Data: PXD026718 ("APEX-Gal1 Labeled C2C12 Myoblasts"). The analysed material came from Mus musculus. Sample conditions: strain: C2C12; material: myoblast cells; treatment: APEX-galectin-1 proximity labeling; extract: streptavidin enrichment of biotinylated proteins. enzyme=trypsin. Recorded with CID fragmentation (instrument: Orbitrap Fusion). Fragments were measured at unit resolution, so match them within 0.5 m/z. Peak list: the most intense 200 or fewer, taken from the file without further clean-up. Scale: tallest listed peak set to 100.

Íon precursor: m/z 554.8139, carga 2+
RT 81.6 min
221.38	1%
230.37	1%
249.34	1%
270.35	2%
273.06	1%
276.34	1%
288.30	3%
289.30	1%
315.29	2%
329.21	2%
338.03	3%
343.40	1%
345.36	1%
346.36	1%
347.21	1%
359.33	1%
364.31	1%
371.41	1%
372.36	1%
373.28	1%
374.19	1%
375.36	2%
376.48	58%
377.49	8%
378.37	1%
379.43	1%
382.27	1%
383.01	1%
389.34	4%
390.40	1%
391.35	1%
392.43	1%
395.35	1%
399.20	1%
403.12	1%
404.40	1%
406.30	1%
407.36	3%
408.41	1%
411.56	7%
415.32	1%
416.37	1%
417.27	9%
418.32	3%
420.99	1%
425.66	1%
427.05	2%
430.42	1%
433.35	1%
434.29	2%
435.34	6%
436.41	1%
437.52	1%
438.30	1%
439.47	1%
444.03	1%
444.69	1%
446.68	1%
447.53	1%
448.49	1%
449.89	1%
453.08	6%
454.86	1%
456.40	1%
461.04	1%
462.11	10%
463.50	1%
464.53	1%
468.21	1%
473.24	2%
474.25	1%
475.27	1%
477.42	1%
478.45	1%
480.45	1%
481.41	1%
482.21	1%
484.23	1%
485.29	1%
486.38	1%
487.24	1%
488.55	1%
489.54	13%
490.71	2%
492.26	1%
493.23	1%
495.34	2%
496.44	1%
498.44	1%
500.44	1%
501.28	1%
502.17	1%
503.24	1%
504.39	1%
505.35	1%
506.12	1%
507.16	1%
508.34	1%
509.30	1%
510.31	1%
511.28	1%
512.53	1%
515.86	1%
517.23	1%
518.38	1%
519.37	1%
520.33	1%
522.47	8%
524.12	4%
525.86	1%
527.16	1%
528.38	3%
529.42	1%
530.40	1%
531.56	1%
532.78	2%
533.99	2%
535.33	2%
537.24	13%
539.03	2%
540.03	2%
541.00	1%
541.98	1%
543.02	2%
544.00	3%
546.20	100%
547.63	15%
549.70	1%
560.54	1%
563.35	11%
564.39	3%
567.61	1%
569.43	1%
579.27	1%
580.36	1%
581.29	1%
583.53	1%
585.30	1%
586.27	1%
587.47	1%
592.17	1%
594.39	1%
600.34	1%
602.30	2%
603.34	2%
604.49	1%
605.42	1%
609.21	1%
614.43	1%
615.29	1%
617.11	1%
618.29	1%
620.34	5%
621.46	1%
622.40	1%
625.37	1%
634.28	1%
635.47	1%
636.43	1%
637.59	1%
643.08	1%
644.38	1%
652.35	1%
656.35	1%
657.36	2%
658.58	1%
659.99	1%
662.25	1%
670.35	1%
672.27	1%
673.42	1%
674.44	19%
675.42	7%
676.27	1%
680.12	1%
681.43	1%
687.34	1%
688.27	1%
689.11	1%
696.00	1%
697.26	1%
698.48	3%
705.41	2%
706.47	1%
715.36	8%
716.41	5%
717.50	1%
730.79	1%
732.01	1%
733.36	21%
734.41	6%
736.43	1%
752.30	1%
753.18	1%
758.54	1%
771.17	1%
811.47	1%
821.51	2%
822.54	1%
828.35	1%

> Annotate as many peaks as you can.
y1 at 376.48; y2 at 489.54; y4 at 674.44; y4++ at 338.03; y5++ at 411.56; y6++ at 462.11; b3 at 288.30; b4 at 435.34; b5 at 563.35; b6 at 620.34; b7 at 733.36; y3-H2O at 528.38; b3-H2O at 270.35; b4-H2O at 417.27; b6-H2O at 602.30; b7-H2O at 715.36; p-H2O++ at 546.20; y1 isotope at 377.49; b4-H2O isotope at 418.32; b4 isotope at 436.41; y2 isotope at 490.71; y3-H2O isotope at 529.42; b5 isotope at 564.39; b6 isotope at 621.46; y4 isotope at 675.42; b7 isotope at 734.41

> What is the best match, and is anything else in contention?
ADTFQGLK(+229.16)
Confidence: 99%

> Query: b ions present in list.
b3, b4, b5, b6 and b7.

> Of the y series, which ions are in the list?
y1, y2, y4, y5 and y6.

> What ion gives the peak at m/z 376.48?
For m/z 376.48, the assignment is y1: the last residue (K), charge 1+.

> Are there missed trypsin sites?
No missed cleavages.